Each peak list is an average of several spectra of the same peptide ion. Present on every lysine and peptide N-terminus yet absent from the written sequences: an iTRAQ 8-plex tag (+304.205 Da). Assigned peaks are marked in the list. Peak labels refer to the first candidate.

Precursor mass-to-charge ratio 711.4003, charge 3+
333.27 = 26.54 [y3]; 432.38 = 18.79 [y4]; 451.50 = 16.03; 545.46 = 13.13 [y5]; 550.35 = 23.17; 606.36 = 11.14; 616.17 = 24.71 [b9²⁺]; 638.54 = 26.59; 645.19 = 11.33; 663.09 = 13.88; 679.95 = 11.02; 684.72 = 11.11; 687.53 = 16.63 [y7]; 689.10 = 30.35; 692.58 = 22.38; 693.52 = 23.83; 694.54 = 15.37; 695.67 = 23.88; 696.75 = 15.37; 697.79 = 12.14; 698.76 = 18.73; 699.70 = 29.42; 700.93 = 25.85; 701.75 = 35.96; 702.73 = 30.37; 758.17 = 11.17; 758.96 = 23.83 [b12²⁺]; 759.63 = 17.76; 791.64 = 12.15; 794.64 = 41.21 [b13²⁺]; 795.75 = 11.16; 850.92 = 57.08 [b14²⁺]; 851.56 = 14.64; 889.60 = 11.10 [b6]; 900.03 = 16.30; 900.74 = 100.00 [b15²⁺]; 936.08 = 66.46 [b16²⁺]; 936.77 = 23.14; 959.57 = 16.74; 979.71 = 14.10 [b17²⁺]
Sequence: EIEGGVVLESQAALVASR (confidence 0.90)
Bonds covered: 9 of 17
Residues whose order the peaks leave open: E1-V6, V7-E9, S10-Q11

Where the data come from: organism=Arabidopsis thaliana. Precursor fragmentation: CID. Expect fragment mass errors of up to 0.5 m/z.